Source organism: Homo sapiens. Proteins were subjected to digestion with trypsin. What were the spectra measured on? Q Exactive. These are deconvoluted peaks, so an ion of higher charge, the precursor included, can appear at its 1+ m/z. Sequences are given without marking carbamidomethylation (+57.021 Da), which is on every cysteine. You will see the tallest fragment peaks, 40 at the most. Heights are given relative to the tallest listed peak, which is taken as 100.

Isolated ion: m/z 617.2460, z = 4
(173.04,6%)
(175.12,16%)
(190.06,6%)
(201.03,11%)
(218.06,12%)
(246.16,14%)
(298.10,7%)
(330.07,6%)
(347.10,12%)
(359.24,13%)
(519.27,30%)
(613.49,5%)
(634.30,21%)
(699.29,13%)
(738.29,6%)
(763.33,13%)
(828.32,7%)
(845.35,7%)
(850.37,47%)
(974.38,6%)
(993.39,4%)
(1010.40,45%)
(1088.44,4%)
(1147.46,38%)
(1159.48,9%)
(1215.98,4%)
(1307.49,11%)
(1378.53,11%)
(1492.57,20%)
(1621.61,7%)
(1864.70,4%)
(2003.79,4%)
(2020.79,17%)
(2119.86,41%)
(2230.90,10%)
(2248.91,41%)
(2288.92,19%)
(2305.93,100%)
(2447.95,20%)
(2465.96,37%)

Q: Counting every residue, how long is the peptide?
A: Peptide length = 20 residues.

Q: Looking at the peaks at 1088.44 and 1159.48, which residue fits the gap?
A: Gap of 71.04 observed, consistent with residue mass 71.04 for alanine (A).

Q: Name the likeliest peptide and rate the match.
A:
#1 CGEVRNEENACHCSEDCLAR, probability 99%

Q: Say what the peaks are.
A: {"y1": 175.12, "y2": 246.16, "y3": 359.24, "y4": 519.27, "y5": 634.30, "y6": 763.33, "y7": 850.37, "y8": 1010.40, "y9": 1147.46, "y10": 1307.49, "y11": 1378.53, "y12": 1492.57, "y13": 1621.61, "y15": 1864.70, "y16": 2020.79, "y17": 2119.86, "y18": 2248.91, "y19": 2305.93, "b2": 218.06, "b3": 347.10, "b7": 845.35, "b9": 1088.44, "b10": 1159.48, "y16-NH3": 2003.79, "y18-H2O": 2230.90, "y19-NH3": 2288.92, "b6-NH3": 699.29, "b7-NH3": 828.32, "a2": 190.06, "precursor": 2465.96, "internal-CH": 298.10}

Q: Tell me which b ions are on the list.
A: b2, b3, b7, b9 and b10.

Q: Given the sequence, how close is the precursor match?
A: Theoretical m/z 617.2467; mass error -1.1 ppm.

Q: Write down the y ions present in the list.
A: y1, y2, y3, y4, y5, y6, y7, y8, y9, y10, y11, y12, y13, y15, y16, y17, y18 and y19.